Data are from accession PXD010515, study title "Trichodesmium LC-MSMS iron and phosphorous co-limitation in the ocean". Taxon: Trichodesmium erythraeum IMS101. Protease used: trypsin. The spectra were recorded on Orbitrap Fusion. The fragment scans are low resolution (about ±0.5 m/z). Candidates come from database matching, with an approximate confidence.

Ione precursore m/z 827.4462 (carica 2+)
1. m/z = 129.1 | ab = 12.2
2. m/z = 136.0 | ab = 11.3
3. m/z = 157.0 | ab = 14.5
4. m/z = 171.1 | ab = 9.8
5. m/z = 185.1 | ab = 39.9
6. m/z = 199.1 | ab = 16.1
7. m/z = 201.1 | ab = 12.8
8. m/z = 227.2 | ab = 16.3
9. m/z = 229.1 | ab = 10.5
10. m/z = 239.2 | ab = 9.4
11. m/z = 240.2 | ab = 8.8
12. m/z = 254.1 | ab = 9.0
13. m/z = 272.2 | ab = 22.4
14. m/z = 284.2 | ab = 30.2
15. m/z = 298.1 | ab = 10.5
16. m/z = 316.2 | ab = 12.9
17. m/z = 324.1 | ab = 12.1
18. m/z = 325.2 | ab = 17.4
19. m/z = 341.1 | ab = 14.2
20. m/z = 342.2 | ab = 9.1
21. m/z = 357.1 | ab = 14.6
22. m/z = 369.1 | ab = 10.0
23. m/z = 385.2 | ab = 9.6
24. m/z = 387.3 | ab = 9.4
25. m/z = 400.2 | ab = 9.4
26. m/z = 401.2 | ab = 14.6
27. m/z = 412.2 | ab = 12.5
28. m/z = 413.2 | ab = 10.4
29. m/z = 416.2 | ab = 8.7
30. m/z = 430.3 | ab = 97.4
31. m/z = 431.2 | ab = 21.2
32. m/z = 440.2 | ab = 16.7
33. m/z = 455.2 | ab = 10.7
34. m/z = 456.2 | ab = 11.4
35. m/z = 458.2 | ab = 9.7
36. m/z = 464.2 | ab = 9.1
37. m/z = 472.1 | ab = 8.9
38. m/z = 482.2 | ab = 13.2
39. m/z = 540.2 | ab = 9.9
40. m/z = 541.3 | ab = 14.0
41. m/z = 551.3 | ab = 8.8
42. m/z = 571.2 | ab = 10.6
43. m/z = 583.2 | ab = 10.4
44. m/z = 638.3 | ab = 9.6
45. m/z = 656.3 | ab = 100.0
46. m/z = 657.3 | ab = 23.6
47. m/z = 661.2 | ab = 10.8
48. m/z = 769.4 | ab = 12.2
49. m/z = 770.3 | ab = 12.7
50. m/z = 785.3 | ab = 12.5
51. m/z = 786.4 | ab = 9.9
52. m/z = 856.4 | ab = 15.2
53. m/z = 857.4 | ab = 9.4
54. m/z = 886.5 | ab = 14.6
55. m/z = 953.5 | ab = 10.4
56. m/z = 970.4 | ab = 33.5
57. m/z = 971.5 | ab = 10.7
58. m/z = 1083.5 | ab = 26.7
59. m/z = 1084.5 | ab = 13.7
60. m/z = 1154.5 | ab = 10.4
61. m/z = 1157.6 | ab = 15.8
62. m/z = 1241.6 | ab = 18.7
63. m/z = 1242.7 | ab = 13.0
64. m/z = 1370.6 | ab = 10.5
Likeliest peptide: LAVESAINSLPEPWK, probability 99%
Elemental formula: C76H120N18O23 | Intensity explained: 58% | Bond coverage: 10 of 14 | Taxon: Trichodesmium erythraeum | Precursor neutral mass: 1652.878 Da
Labelled peaks: 430.3 is y(3)+; 656.3 is y(5)+; 769.4 is y(6)+; 856.4 is y(7)+; 970.4 is y(8)+; 1083.5 is y(9)+; 1154.5 is y(10)+; 1241.6 is y(11)+; 1370.6 is y(12)+; 185.1 is b(2)+; 284.2 is b(3)+; 571.2 is b(6)+; 129.1 is y(1)-H2O+; 316.2 is y(2)-NH3+; 412.2 is y(3)-H2O+; 541.3 is y(4)-H2O+; 638.3 is y(5)-H2O+; 953.5 is y(8)-NH3+; 482.2 is b(5)-H2O+; 157.0 is a(2)+; 385.2 is a(4)+; 431.2 is y(3)+ 13C; 657.3 is y(5)+ 13C; 857.4 is y(7)+ 13C; 971.5 is y(8)+ 13C; 1084.5 is y(9)+ 13C; 1242.7 is y(11)+ 13C